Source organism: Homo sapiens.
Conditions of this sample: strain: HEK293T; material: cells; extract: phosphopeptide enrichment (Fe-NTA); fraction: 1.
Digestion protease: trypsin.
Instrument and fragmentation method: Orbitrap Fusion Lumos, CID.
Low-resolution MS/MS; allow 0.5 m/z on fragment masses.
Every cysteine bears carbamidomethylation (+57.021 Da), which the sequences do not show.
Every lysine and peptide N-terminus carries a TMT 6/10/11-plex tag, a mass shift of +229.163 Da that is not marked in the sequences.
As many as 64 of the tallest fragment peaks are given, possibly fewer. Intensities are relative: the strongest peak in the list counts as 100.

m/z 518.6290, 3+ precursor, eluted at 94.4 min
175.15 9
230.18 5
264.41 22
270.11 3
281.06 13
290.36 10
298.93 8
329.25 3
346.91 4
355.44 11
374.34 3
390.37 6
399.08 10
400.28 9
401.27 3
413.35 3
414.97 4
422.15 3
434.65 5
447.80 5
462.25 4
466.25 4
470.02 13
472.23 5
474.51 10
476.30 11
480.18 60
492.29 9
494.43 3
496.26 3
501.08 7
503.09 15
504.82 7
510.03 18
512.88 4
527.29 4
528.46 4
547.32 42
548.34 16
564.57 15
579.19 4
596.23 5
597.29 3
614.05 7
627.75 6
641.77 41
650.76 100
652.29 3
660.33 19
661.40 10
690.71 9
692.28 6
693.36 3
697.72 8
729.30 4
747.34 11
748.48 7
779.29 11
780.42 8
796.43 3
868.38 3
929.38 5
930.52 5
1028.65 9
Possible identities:
* VAFISLS[Phospho]PVRR [90%]
* VAFIS[Phospho]LSPVRR [5%]
The peaks do not settle the modification site.
PTMs: phosphorylation on S7; Molecular formula: C65[13C]4H118N18[15N]O19P; Monoisotopic mass: 1552.8694 Da; Precursor mass error: -2.7 ppm; Intensity explained: 32%; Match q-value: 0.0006; Source protein: Ubinuclein-2 (UBN2, Q6ZU65); Location: 7-17; Protein's organism: Homo sapiens; Order not shown by the fragments: A2-F3, L6-S7, P8-R10
Annotated peaks (first sequence): 547.32 -> b3, 641.77 -> b10-H3PO4²⁺, 660.33 -> b4, 548.34 -> b3 13C, 564.57 -> y10-H3PO4²⁺, 355.44 -> y6-H3PO4²⁺, 747.34 -> b5, 661.40 -> b4 13C, 175.15 -> y1, 690.71 -> b10²⁺, 298.93 -> y7³⁺ or y5-H3PO4²⁺, 748.48 -> b5 13C, 447.80 -> y7²⁺, 527.29 -> y4, 329.25 -> b1, 374.34 -> b5²⁺, 796.43 -> y7-H3PO4